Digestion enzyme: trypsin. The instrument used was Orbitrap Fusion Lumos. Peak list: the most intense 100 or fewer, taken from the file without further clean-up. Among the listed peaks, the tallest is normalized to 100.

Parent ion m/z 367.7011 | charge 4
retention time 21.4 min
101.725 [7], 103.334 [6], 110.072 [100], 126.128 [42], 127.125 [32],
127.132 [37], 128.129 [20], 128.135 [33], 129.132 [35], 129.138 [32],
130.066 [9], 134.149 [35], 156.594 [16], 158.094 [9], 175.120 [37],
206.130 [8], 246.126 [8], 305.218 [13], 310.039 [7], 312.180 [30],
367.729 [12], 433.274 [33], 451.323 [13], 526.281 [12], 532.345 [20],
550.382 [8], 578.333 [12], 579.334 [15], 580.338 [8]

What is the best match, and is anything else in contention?
(+304.21)-QVHSWDVHR
Est. probability: 0.99

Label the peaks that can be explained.
110.072 → imm(H)
126.128 → reporter
127.125 → reporter
127.132 → reporter
128.129 → reporter
128.135 → reporter
129.132 → reporter
129.138 → reporter
134.149 → reporter
156.594 → y2(2+)
158.094 → y1-NH3
175.120 → y1
206.130 → y3(2+)
305.218 → tag ion
312.180 → y2
433.274 → b1
526.281 → y4
532.345 → b2

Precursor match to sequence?
Taking 367.6999 as the calculated m/z, the error equals +3.4 ppm.

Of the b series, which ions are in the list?
b1 and b2.

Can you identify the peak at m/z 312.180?
m/z 312.180 corresponds to y2, i.e. the last 2 residues (HR), charge 1+.